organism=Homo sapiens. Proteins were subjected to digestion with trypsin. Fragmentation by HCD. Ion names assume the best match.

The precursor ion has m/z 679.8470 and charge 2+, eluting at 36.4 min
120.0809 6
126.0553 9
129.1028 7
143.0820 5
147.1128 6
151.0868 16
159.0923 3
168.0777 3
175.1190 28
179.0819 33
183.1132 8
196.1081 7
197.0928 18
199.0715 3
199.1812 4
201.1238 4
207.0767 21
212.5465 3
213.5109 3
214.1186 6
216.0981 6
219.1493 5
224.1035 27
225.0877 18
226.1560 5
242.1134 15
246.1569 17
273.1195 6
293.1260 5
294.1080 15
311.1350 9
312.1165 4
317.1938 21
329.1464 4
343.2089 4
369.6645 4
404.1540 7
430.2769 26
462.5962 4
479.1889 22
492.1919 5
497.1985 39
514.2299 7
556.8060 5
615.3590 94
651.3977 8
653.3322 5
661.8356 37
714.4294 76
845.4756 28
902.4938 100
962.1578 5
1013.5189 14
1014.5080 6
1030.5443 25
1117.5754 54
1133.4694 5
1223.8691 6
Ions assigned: 175.12 y1 +R | 246.16 y2 +A | 317.19 y3 +A | 430.28 y4 +L | 615.36 y6 +GQ | 714.43 y7 +V | 845.48 y8 +M | 902.49 y9 +G | 1030.54 y10 +Q | 1117.58 y11 +S | 242.11 b2 +[+42.0106]-QA | 329.15 b3 +S | 514.23 b5 +QG | 1013.52 y10-NH3 | 224.10 b2-H2O | 225.09 b2-NH3 | 311.14 b3-H2O | 312.12 b3-NH3 | 497.20 b5-NH3 | 143.08 a1 | 214.12 a2 | 216.10 int SQ | 273.12 int SQG
Peptide matches:
* [+42.0106]-QASQGMVGQLAAR [0.99]
Modified residues: acetylation on the N-terminus; Chemical formula: C55H95N19O19S; Precursor error: +1.6 ppm; Bonds covered: 10 of 12; Observed mass: 1357.679 Da